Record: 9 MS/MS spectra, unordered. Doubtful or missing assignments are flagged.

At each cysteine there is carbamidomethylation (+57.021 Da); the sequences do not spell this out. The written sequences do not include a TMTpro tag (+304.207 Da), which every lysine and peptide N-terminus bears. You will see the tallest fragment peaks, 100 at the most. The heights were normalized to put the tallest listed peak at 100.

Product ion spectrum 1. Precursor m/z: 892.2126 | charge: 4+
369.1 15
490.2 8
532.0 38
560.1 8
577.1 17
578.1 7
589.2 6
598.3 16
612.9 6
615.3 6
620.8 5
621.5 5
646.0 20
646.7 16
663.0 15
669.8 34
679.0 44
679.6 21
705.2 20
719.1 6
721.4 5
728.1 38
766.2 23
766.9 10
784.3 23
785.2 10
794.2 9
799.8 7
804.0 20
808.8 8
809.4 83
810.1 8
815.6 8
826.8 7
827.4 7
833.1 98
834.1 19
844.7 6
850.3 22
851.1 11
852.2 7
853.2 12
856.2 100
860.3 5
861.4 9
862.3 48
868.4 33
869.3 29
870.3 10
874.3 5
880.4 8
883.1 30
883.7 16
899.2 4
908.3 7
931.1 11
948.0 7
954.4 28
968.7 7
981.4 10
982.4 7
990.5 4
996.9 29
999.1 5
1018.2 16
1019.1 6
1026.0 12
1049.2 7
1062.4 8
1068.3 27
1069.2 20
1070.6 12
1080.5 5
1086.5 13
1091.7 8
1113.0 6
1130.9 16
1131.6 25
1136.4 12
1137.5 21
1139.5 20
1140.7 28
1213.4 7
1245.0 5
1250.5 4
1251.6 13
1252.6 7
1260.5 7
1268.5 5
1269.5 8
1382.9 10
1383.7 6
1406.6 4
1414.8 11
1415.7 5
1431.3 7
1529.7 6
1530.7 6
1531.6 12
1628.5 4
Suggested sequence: KPLDYVQDHSSGVFNEASLYQSSIDR isolated at M+2
Reliability: 0.95
Modified residues: only the fixed ones
Matched peaks: 490.2: y4 | 577.1: y5 | 705.2: y6 | 868.4: y7 | 981.4: y8 | 1068.3: y9 | 1139.5: y10 | 1268.5: y11 | 1529.7: y13 | 999.1: y18++ | 1251.6: y22++ | 532.0: b4++ | 663.0: b6++ | 784.3: b8++ | 853.2: b9++ | 1018.2: b13++ | 679.0: b13+++ | 1091.7: b14++ | 728.1: b14+++ | 766.2: b15+++ | 809.4: b16+++ | 833.1: b17+++ | 1130.9: b25+++ | 560.1: y5-NH3 | 850.3: y7-H2O | 1250.5: y11-H2O | 578.1: y5 13C | 982.4: y8 13C | 1069.2: y9 13C | 1530.7: y13 13C

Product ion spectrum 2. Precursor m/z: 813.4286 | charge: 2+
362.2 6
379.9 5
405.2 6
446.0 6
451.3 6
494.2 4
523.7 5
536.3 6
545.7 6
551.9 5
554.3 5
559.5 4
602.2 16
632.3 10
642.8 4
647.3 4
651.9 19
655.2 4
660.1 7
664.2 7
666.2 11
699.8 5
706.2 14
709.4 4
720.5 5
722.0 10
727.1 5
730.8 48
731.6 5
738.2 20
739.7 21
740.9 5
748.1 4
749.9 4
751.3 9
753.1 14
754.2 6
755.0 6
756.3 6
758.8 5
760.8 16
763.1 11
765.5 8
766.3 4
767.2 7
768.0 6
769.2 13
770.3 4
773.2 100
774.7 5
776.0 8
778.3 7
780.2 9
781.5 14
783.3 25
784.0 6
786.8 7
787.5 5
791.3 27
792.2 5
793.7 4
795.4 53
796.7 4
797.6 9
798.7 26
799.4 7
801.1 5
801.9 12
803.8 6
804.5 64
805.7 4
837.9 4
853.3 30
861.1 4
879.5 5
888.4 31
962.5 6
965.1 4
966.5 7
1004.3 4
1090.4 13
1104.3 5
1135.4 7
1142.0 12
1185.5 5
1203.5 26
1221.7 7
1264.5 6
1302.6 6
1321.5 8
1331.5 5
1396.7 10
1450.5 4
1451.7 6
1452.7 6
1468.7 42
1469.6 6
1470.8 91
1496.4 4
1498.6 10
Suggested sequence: GCTDN(deam)LTLTVAR
Reliability: 0.98
Modified residues: deamidation on N5
Matched peaks: 446.0: y4 | 660.1: y6 | 773.2: y7 | 888.4: y8 | 1104.3: y10 | 362.2: b1 | 738.2: b4 | 853.3: b5 | 966.5: b6 | 1451.7: b11 | 756.3: y7-NH3 | 494.2: a2 | 804.5: precursor-H2O++ | 1452.7: b11 13C

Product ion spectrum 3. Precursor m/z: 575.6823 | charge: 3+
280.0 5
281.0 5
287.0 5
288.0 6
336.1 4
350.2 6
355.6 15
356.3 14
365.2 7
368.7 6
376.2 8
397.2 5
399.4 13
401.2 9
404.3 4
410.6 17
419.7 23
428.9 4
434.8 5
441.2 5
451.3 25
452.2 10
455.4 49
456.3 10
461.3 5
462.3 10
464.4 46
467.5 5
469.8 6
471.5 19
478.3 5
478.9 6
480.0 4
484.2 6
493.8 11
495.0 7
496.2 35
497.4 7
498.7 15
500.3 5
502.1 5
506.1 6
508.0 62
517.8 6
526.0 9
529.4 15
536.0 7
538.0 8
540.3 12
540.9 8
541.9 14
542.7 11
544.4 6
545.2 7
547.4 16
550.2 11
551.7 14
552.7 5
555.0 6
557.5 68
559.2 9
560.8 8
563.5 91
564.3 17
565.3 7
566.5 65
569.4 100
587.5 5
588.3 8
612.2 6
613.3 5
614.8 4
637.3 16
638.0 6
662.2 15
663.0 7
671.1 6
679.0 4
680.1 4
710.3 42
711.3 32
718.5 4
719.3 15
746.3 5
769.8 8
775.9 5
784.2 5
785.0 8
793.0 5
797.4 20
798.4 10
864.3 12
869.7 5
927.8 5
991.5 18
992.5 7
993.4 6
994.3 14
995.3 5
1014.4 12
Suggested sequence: LYSTSASPLVLLR isolated at M+1
Reliability: 0.99
Modified residues: only the fixed ones
Matched peaks: 401.2: y3 | 500.3: y4 | 355.6: y6++ | 797.4: y7 | 399.4: y7++ | 464.4: b6++ | 1014.4: b7 | 508.0: b7++ | 719.3: b11++ | 455.4: b6-H2O++ | 547.4: b8-H2O++ | 563.5: y11-H2O++ or b2-H2O | 710.3: y6 or b11-H2O++ | 569.4: precursor-H2O+++ | 798.4: y7 13C

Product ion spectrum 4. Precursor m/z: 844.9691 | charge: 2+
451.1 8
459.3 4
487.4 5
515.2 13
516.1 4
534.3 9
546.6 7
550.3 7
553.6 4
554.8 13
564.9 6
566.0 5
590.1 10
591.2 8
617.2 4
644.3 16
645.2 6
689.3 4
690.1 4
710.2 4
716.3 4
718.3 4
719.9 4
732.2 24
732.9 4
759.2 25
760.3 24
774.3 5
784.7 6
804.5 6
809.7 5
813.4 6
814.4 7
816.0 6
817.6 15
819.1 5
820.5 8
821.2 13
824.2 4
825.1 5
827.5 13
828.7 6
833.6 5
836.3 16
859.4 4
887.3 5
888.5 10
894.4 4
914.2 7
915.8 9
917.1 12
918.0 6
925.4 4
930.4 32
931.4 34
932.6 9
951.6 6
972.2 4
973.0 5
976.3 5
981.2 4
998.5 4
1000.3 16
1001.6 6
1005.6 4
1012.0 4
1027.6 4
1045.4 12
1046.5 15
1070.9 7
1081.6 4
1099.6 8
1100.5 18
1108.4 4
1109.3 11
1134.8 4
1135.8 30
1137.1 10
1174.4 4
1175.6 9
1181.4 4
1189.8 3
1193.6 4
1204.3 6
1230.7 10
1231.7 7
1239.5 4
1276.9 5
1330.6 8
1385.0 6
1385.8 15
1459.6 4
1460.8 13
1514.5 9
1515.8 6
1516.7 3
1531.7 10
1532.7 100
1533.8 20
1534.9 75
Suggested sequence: PLEDQLVMVGQR
Reliability: 0.85
Modified residues: only the fixed ones
Matched peaks: 590.1: y5 | 930.4: y8 | 1045.4: y9 | 1174.4: y10 | 515.2: b2 | 759.2: b4 | 887.3: b5 | 1000.3: b6 | 1099.6: b7 | 1514.5: b11 | 644.3: b3 or y11++ | 516.1: b2 13C

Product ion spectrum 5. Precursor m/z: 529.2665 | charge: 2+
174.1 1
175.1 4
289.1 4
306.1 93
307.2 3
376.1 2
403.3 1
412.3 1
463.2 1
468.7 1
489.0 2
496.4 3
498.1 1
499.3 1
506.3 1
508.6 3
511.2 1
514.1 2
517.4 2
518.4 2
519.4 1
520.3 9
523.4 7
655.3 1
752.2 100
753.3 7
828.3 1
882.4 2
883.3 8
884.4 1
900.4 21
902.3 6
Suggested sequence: ASSSDMR
Reliability: 0.95
Modified residues: only the fixed ones
Matched peaks: 175.1: y1 | 306.1: y2 | 376.1: b1 | 752.2: b5 | 883.3: b6 | 520.3: precursor-H2O++ | 753.3: b5 13C | 884.4: b6 13C

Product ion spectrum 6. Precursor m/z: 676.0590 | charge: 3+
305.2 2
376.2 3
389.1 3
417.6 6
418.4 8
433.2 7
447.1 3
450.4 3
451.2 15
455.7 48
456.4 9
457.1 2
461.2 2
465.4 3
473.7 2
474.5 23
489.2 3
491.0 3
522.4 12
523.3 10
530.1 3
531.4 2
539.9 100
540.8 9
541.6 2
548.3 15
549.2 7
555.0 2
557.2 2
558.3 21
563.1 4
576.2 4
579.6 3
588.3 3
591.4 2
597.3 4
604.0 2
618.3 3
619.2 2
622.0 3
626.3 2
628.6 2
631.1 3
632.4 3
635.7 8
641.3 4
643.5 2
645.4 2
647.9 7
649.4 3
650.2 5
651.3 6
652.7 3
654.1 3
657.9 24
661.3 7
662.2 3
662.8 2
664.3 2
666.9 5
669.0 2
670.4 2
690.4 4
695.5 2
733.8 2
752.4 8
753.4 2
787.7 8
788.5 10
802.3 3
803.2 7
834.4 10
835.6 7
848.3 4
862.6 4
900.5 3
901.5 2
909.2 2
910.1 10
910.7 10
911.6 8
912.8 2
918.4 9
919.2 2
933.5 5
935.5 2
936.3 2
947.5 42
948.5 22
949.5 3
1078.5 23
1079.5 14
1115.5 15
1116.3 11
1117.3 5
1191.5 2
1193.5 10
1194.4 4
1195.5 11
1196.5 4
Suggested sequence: ASISGGGLPAPYQAK isolated at M+1
Reliability: 0.99
Modified residues: only the fixed ones
Matched peaks: 451.2: y1 | 455.7: y5++ | 1078.5: y7 | 539.9: y7++ | 376.2: b1 | 576.2: b3 | 834.4: b7 | 947.5: b8 | 474.5: b8++ | 1115.5: b10 | 433.2: y1-H2O | 548.3: a3 | 522.4: y2 or b9++ | 558.3: b10++ or b3-H2O | 948.5: b8 13C | 1079.5: y7 13C | 1116.3: b10 13C

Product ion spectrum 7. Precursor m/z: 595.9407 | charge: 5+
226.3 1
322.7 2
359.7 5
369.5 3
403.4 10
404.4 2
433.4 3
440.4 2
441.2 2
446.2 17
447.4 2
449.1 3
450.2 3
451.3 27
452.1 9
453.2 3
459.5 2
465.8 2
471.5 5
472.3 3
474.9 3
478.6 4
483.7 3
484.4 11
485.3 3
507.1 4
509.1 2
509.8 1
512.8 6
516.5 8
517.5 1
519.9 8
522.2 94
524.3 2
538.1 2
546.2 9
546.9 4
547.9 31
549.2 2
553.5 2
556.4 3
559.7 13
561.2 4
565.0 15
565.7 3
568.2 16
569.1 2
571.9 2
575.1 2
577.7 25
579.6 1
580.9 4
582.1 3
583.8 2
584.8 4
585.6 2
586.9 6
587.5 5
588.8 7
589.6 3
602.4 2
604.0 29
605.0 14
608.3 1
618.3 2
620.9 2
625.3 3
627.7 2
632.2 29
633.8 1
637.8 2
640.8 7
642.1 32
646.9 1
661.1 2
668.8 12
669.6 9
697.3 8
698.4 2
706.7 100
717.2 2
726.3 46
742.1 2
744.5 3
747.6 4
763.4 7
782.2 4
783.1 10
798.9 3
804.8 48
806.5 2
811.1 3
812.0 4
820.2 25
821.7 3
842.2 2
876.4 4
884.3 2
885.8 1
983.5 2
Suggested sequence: KAGTQIENIEEDFRNGLK isolated at M+1
Reliability: 0.80
Could also be: KAGTQIENIEEDFRN(deam)GLK (confidence 0.10); KAGTQIEN(deam)IEEDFRNGLK (confidence 0.05)
Matched peaks (top candidate): 451.3: y1 | 446.2: y5++ | 519.9: y6++ | 577.7: y7++ | 642.1: y8++ | 706.7: y9++ | 820.2: y11++ | 547.9: b5++ | 668.8: b7++ | 726.3: b8++ | 804.8: b16+++ | 452.1: y1 13C

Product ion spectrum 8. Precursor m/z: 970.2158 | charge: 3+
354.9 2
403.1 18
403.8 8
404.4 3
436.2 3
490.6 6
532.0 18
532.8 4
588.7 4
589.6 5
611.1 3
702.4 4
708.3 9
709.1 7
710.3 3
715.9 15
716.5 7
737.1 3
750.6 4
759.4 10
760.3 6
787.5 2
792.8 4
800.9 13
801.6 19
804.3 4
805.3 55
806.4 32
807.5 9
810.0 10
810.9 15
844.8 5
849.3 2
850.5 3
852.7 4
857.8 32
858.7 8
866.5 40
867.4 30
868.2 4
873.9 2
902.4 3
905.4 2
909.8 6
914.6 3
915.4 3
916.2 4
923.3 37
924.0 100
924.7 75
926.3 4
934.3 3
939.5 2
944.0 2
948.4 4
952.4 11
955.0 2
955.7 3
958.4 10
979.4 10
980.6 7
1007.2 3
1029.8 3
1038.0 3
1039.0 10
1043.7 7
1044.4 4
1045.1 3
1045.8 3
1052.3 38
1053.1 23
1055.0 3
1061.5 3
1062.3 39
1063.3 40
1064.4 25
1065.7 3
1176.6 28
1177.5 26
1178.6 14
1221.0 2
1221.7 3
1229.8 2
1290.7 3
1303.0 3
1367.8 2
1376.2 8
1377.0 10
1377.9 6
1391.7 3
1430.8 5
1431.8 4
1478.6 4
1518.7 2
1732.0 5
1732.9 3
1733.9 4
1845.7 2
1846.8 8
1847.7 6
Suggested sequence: KLEPSGPISTIN(deam)PCPPCK
Reliability: 0.80
Could also be: KLEPSGPISTINPCPPCK isolated at M+1 (confidence 0.05)
Matched peaks (top candidate): 708.3: y3 | 805.3: y4 | 403.1: y4++ | 1062.3: y6 | 532.0: y6++ | 1290.7: y8 | 1391.7: y9 | 1478.6: y10 | 844.8: y12++ | 850.5: b2 | 979.4: b3 | 1430.8: b8 | 715.9: b8++ | 759.4: b9++ | 810.0: b10++ | 1732.0: b11 | 866.5: b11++ | 1846.8: b12 | 924.0: b12++ | 1052.3: b14++ | 1229.8: b17++ | 948.4: y5-NH3 | 800.9: b10-H2O++ | 857.8: b11-H2O++ or b11-NH3++ | 806.4: y4 13C | 980.6: b3 13C | 1431.8: b8 13C | 1732.9: b11 13C | 1847.7: b12 13C

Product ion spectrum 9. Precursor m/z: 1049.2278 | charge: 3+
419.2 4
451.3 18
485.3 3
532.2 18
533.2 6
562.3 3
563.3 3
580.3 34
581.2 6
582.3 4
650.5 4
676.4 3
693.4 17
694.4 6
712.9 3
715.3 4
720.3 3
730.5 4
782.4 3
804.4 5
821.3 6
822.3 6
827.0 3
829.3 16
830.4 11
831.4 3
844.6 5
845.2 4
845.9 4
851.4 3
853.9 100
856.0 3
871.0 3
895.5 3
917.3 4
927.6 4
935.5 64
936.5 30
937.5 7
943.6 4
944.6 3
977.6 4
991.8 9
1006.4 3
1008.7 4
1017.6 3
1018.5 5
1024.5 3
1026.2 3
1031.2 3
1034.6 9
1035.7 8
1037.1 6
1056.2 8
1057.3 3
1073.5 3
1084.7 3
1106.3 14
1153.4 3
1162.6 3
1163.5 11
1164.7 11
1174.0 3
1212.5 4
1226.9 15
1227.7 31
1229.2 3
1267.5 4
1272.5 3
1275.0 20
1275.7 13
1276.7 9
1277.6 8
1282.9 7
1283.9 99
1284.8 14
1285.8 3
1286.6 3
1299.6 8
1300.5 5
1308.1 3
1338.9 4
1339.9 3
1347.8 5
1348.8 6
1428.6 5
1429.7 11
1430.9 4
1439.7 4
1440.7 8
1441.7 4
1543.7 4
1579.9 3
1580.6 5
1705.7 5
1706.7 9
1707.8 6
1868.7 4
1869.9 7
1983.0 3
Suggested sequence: NIPTVN(deam)ENLENYYLEVNQLEK
Reliability: 0.65
Could also be: NIPTVNENLENYYLEVNQLEK isolated at M+1 (confidence 0.10); N(deam)IPTVNENLENYYLEVNQLEK (confidence 0.05)
Matched peaks (top candidate): 451.3: y1 | 580.3: y2 | 693.4: y3 | 935.5: y5 | 1034.6: y6 | 1163.5: y7 | 1276.7: y8 | 1439.7: y9 | 720.3: y9++ | 1037.1: y14++ | 419.2: b1 | 532.2: b2 | 730.5: b4 | 829.3: b5 | 1073.5: b7 | 1429.7: b10 | 715.3: b10++ | 1543.7: b11 | 1706.7: b12 | 853.9: b12++ | 1869.9: b13 | 1983.0: b14 | 991.8: b14++ | 1056.2: b15++ | 1106.3: b16++ | 1226.9: b18++ | 1283.9: b19++ | 562.3: y2-H2O | 804.4: y4-NH3 | 1275.0: b19-H2O++ or b19-NH3++ | 533.2: b2 13C | 581.2: y2 13C | 694.4: y3 13C | 830.4: b5 13C | 936.5: y5 13C | 1277.6: y8 13C | 1430.9: b10 13C | 1707.8: b12 13C

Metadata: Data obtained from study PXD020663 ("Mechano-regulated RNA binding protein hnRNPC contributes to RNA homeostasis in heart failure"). Organism: Homo sapiens. The study asks how extracellular matrix remodelling in heart failure changes the RNA-binding protein hnRNPC, its localisation to the sarcomeric Z-disk, and alternative splicing. The proteomics part uses hnRNPC immunoprecipitation and TMT-labelled quantitative proteomics. The protease here was trypsin. Run on Orbitrap Fusion Lumos, fragmented with CID. The fragment scans are low resolution (about ±0.5 m/z).